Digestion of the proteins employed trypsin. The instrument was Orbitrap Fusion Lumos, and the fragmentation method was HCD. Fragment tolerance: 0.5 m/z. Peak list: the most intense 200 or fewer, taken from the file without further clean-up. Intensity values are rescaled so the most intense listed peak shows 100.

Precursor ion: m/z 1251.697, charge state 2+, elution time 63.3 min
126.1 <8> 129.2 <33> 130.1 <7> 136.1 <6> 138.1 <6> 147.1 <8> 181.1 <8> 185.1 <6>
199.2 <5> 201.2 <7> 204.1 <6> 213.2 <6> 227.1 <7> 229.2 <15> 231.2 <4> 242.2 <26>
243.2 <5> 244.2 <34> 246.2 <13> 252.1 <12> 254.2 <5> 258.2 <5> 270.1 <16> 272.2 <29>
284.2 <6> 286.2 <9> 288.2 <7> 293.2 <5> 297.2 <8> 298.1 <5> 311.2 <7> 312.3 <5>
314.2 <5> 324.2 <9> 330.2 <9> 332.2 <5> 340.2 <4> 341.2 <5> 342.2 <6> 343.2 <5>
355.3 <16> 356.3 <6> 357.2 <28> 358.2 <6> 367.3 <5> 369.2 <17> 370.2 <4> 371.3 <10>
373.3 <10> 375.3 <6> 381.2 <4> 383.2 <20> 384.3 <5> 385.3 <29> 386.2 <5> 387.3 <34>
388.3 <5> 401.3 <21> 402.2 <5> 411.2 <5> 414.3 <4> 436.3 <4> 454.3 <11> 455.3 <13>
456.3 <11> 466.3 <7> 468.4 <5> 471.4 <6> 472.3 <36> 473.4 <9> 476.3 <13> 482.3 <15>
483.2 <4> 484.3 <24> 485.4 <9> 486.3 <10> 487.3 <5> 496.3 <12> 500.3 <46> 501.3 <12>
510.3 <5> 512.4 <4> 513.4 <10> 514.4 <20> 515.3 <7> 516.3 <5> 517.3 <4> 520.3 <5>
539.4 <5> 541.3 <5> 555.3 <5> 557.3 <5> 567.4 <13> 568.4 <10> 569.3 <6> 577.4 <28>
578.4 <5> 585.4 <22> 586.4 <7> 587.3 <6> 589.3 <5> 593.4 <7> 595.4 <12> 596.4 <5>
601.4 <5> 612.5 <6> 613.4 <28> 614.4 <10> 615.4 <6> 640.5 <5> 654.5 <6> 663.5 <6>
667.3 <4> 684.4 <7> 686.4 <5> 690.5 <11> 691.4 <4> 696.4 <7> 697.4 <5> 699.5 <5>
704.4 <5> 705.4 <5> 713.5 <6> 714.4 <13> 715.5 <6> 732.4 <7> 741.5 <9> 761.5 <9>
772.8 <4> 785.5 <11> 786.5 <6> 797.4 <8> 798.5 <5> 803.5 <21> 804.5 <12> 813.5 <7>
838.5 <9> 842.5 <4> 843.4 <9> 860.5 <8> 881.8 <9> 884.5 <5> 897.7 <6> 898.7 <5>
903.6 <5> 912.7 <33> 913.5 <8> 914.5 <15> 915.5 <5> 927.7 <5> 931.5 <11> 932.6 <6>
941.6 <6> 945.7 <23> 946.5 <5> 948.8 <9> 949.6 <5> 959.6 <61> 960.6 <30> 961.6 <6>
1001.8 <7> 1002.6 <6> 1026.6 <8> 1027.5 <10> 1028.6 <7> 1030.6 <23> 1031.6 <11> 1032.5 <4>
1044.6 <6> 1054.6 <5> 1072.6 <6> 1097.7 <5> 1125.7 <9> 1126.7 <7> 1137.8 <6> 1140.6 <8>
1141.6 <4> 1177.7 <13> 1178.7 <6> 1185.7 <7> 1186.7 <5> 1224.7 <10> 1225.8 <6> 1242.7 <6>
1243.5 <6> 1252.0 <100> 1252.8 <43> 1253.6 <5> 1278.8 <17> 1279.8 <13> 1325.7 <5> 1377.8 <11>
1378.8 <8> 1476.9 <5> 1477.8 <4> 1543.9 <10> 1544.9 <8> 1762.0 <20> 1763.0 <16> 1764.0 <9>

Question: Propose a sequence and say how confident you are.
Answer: VETGILKPGMVVTFAPTAITTEVK
P(correct): 99%

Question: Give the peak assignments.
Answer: 129.2 y1-H2O+, 147.1 y1+, 201.2 a2+, 229.2 b2+, 246.2 y2+, 330.2 b3+, 369.2 b4-H2O+, 370.2 b4-H2O+ isotope, 375.3 y3+, 387.3 b4+, 388.3 b4+ isotope, 472.3 a5+, 476.3 y4+, 482.3 b5-H2O+, 483.2 b5-H2O+ isotope, 500.3 b5+, 501.3 b5+ isotope, 577.4 y5+, 578.4 y5+ isotope, 585.4 a6+, 595.4 b6-H2O+, 596.4 b6-H2O+ isotope, 613.4 b6+, 614.4 b6+ isotope, 690.5 y6+, 691.4 y6+ isotope, 713.5 a7+, 741.5 b7+, 761.5 y7+, 838.5 b8+, 941.6 y9-H2O+, 945.7 y18++, 959.6 y9+, 960.6 y9+ isotope, 1026.6 b10+, 1030.6 y10+, 1031.6 y10+ isotope, 1097.7 a11+, 1125.7 b11+, 1126.7 b11+ isotope, 1137.8 y22++, 1177.7 y11+, 1178.7 y11+ isotope, 1224.7 b12+, 1225.8 b12+ isotope, 1242.7 precursor-H2O++, 1278.8 y12+, 1279.8 y12+ isotope, 1325.7 b13+, 1377.8 y13+, 1378.8 y13+ isotope, 1476.9 y14+, 1477.8 y14+ isotope, 1543.9 b15+, 1544.9 b15+ isotope, 1762.0 y17+, 1763.0 y17+ isotope

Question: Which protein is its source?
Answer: Elongation factor 1-alpha (A0A913XGE3), residues 276 to 299.

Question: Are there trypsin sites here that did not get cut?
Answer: No missed sites.

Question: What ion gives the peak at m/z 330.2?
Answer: m/z 330.2 = b3+; the first 3 residues (VET), charge 1+.